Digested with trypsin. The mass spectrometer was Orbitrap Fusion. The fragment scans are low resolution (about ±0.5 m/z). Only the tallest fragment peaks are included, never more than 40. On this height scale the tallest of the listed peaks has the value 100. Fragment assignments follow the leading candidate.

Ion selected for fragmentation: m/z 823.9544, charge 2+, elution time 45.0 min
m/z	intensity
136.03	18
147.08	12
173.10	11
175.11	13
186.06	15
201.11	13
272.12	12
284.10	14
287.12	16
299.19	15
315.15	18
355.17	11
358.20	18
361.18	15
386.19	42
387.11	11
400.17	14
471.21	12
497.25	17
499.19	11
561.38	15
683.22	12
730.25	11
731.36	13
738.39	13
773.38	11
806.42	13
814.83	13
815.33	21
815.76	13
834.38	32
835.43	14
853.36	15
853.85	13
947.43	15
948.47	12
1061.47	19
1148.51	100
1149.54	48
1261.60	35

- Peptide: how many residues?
  16 amino acid residues.

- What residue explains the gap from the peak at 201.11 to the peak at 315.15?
  The gap amounts to 114.04; the matching residue is asparagine (N) at residue mass 114.04.

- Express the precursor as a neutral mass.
  Multiplying (m/z − 1.00728) by 2 gives a neutral mass of 1645.894 Da.

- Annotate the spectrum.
  147.08: y1 +K
361.18: y3 +TL
561.38: y5 +TV
834.38: y8 +DSA
947.43: y9 +I
1061.47: y10 +N
1148.51: y11 +S
1261.60: y12 +I
201.11: b2 +VT
315.15: b3 +N
386.19: b4 +A
499.19: b5 +I
683.22: b7-17
173.10: a2
287.12: a3
358.20: a4
471.21: a5
814.83: prec-18^2+
387.11: b4 isotope
835.43: y8 isotope
1149.54: y11 isotope

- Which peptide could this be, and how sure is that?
  VTNAISNIDSATVTLK
Certainty: confident

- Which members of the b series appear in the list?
  b2, b3, b4 and b5.